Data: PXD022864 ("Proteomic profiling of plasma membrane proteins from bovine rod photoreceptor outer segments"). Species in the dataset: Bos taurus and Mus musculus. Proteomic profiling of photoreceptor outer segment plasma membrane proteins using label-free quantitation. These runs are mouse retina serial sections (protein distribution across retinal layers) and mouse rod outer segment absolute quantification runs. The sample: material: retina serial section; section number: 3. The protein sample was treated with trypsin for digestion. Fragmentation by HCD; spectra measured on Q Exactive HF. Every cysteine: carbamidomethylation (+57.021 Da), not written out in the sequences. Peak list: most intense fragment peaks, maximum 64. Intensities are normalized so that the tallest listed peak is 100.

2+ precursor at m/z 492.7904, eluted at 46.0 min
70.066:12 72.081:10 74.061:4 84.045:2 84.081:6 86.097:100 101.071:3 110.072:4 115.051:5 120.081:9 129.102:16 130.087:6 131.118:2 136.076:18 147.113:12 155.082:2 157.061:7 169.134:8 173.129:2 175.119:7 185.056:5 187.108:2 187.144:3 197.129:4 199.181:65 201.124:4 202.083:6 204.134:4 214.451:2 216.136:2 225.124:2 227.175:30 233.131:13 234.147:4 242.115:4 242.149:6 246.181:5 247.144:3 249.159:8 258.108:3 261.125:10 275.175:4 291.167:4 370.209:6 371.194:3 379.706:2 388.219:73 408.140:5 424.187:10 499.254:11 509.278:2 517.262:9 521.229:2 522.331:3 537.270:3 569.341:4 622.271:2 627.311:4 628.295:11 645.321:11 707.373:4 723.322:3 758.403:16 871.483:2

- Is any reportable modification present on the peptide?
  No.

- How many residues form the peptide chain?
  The peptide is 9 residues long.

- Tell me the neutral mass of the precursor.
  983.566 Da, where the mass equals 2 times (m/z − 1.00728).

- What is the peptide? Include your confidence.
  LLIQEPGSK [0.99]

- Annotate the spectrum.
  70.066 Imm-P; 84.045 Imm-E-H2O; 84.081 Imm-K-NH3; 86.097 Imm-L/I; 101.071 Imm-Q; 129.102 y(1)-H2O; 130.087 y(1)-NH3; 147.113 y(1); 155.082 internal PG; 199.181 a(2); 216.136 y(2)-H2O; 227.175 b(2); 234.147 y(2); 242.115 internal PGS; 242.149 internal IQ; 258.108 internal QE; 291.167 y(3); 370.209 y(4)-H2O; 371.194 y(4)-NH3; 379.706 y(7)++; 388.219 y(4); 499.254 y(5)-H2O; 517.262 y(5); 627.311 y(6)-H2O; 628.295 y(6)-NH3; 645.321 y(6); 758.403 y(7); 871.483 y(8)